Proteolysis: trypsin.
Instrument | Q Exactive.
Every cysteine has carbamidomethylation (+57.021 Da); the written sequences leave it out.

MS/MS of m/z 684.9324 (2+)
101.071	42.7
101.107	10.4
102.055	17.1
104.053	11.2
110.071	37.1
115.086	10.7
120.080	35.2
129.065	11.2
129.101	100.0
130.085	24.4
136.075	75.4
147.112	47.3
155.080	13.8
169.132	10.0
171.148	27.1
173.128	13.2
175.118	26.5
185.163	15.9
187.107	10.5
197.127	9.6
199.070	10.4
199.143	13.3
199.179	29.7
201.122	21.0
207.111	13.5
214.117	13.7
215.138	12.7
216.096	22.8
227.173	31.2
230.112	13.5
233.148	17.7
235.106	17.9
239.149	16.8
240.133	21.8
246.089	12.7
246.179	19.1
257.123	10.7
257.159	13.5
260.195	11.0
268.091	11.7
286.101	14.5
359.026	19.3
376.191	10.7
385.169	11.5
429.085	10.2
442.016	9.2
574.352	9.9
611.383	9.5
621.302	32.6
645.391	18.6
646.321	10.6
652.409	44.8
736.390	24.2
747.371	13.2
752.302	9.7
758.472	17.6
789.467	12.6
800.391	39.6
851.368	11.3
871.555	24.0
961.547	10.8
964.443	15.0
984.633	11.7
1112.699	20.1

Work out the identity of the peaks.
y1 147.112
y2 246.179
y5 574.352
y6 645.391
y7 758.472
y8 871.555
y9 984.633
y10 1112.699
b2 257.159
b5 611.383
y1-H2O 129.101
y1-NH3 130.085
b2-H2O 239.149
b2-NH3 240.133
a1 101.107
imm(Q) 101.071

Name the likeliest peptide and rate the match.
KQQILLATQVVK, 99%

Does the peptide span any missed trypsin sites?
It contains 1, located after K1.

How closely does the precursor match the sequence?
The calculated value is m/z 684.9323, and the resulting error is +0.2 ppm.

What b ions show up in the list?
b2 and b5.

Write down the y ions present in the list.
y1, y2, y5, y6, y7, y8, y9 and y10.